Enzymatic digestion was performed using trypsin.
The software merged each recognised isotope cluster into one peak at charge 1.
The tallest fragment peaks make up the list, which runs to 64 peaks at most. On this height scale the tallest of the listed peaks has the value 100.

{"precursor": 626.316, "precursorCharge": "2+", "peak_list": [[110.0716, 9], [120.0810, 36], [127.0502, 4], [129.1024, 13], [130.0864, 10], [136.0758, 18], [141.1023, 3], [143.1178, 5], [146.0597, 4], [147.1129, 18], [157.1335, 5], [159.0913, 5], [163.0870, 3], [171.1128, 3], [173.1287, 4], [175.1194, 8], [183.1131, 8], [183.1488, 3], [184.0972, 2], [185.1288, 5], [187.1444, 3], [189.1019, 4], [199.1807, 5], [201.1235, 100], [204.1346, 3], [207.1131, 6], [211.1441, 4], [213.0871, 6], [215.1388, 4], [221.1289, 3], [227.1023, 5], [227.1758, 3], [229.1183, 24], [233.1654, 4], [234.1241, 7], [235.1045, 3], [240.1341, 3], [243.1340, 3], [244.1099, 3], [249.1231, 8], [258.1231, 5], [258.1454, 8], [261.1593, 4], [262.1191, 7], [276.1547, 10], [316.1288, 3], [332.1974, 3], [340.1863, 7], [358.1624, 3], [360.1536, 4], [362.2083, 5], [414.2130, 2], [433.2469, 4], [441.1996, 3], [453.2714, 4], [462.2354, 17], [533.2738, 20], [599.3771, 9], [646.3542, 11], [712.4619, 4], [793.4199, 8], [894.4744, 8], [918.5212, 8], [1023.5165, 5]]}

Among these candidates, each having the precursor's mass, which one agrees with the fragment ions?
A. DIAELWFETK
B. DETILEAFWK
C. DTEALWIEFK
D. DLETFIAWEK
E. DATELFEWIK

The answer is D. Matching the b and y ions to the spectrum gives 3 for A, 2 for B, 1 for C, 10 for D and 2 for E.

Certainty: 99%
Fragment matches: 120.0810 [immonium F]; 129.1024 [y1-H2O+]; 130.0864 [y1-NH3+]; 147.1129 [y1+]; 157.1335 [int. IA-CO]; 159.0913 [immonium W]; 185.1288 [int. IA]; 201.1235 [a2+]; 215.1388 [int. LE-CO]; 221.1289 [int. TF-CO]; 229.1183 [b2+]; 233.1654 [int. FI-CO]; 243.1340 [int. LE]; 249.1231 [int. TF]; 258.1231 [int. AW]; 258.1454 [y2-H2O+]; 261.1593 [int. FI]; 276.1547 [y2+]; 316.1288 [int. WE]; 332.1974 [int. FIA]; 358.1624 [b3+]; 362.2083 [int. TFI]; 433.2469 [int. TFIA]; 441.1996 [b4-H2O+]; 462.2354 [y3+]; 533.2738 [y4+]; 646.3542 [y5+]; 793.4199 [y6+]; 894.4744 [y7+]; 1023.5165 [y8+]